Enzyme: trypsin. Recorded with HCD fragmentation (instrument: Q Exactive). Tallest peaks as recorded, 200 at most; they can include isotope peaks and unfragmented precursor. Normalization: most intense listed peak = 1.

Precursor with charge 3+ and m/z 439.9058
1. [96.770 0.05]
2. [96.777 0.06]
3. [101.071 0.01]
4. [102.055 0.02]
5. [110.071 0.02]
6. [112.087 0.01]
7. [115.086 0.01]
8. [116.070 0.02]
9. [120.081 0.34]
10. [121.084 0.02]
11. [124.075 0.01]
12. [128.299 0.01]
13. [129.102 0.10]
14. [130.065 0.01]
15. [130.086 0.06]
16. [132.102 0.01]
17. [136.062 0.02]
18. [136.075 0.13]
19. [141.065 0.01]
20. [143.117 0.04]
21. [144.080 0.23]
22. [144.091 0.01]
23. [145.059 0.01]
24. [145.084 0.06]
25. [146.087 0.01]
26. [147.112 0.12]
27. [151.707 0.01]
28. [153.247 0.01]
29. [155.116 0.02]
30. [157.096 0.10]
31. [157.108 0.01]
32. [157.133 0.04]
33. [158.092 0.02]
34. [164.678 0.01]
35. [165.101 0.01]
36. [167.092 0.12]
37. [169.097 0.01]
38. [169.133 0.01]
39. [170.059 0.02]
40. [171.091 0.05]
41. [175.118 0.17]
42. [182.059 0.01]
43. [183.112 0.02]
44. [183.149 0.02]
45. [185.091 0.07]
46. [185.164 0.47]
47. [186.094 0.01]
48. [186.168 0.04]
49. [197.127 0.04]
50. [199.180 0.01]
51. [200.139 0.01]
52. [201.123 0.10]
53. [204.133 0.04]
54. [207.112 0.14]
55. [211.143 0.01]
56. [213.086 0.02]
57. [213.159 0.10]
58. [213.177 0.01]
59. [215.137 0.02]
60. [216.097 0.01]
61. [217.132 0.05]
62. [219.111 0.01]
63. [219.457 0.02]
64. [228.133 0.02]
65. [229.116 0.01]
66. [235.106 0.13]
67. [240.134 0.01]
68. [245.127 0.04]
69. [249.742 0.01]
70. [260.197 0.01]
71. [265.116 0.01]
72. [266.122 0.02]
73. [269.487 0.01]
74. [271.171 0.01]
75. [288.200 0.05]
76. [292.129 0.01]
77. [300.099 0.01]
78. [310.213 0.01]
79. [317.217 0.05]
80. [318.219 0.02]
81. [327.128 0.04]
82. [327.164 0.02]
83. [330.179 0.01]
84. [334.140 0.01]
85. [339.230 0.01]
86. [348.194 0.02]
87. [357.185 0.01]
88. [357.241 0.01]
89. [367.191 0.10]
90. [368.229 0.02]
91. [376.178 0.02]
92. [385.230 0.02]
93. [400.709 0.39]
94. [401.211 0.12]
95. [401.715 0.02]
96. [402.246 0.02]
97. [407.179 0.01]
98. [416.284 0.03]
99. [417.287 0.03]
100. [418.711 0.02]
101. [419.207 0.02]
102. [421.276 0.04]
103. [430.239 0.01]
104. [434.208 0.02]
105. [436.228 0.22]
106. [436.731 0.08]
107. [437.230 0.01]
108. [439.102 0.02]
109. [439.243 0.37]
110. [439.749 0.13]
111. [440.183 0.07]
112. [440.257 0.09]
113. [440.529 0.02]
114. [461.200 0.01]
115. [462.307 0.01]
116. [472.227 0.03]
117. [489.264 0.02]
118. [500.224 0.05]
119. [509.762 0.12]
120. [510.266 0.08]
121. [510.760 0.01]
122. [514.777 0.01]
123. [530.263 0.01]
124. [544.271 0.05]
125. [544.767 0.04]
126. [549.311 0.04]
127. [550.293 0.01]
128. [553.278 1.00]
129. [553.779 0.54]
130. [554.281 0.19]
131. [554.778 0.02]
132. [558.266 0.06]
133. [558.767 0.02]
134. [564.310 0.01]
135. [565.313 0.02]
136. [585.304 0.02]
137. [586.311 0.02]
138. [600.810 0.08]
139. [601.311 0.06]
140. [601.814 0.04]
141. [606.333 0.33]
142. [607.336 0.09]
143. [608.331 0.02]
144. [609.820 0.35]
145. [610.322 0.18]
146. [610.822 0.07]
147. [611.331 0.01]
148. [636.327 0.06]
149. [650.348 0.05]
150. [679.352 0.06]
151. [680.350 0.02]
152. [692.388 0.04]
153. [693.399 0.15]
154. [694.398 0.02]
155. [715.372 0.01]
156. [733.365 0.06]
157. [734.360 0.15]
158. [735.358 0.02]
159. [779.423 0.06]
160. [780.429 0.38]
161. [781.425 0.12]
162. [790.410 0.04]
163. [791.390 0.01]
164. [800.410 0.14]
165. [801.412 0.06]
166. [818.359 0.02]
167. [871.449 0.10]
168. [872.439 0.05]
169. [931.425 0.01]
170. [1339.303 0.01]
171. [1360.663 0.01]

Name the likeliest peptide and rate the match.
VLSFAH(cam)GFNIR (0.90)

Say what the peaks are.
110.071: imm. H; 112.087: imm. R-NH3; 120.081: imm. F; 121.084: imm. F isotope; 157.108: y1-H2O; 158.092: y1-NH3; 175.118: y1; 183.112: internal LS-H2O; 185.164: a2; 186.168: a2 isotope; 200.139: internal NI-CO; 201.123: internal LS; 207.112: internal SF-CO; 213.159: b2; 219.111: internal FA; 228.133: internal NI; 235.106: internal SF; 266.122: internal AH(cam); 288.200: y2; 400.709: y6++; 401.211: y6++ isotope; 401.715: y6++ 2nd isotope; 402.246: y3; 436.228: y7++; 436.731: y7++ isotope; 437.230: y7++ 2nd isotope; 500.224: internal SFAH(cam); 509.762: y8++; 510.266: y8++ isotope; 544.271: y9-H2O++; 544.767: y9-H2O++ isotope; 549.311: y4; 553.278: y9++; 553.779: y9++ isotope; 554.281: y9++ 2nd isotope; 554.778: y9++ 3rd isotope; 600.810: y10-H2O++; 601.311: y10-H2O++ isotope; 601.814: y10-H2O++ 2nd isotope; 606.333: y5; 607.336: y5 isotope; 609.820: y10++; 610.322: y10++ isotope; 610.822: y10++ 2nd isotope; 800.410: y6; 801.412: y6 isotope; 871.449: y7

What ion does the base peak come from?
m/z 553.278 represents y9++, namely the last 9 residues (SFAHGFNIR), charge 2+.